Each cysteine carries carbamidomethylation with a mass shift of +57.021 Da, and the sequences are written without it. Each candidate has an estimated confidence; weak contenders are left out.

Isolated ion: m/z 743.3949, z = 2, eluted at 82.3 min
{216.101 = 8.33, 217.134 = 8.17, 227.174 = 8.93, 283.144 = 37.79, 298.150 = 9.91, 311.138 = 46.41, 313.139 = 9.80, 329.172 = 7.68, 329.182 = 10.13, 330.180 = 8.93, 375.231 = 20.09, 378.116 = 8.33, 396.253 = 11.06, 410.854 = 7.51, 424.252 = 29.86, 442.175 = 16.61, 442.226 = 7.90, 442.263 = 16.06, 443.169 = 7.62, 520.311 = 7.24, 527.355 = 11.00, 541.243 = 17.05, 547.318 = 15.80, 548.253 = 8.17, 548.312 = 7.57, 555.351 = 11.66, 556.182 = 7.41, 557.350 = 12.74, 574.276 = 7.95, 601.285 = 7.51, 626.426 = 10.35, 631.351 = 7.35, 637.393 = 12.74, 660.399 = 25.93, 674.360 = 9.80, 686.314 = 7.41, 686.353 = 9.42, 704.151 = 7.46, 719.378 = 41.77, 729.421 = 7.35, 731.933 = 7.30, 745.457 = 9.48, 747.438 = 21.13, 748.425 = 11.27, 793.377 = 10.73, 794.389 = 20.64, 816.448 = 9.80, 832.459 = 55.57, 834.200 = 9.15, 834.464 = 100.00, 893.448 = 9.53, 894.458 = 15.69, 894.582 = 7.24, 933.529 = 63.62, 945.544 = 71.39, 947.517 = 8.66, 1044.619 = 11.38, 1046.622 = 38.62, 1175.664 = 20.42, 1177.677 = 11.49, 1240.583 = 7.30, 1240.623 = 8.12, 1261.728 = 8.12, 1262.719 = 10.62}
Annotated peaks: y6+ at 719.378, y7+ +I at 832.459, y8+ +L at 945.544, y9+ +V at 1044.619, y10+ +M at 1175.664, b2+ +YF at 311.138, b3+ +M at 442.175, b4+ +V at 541.243, a2+ at 283.144
Hits:
  YFMVLIQEMALK - good, 90%
Intensity explained: 29%; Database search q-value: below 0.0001; Residues the ladder does not order: Y1-F2, Q7-K12

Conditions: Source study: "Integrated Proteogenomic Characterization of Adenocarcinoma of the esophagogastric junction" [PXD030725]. Material from Homo sapiens was analysed. Recorded for this sample: material: esophagogastric junction tissue. Proteins were subjected to digestion with trypsin. The data come from autoflex.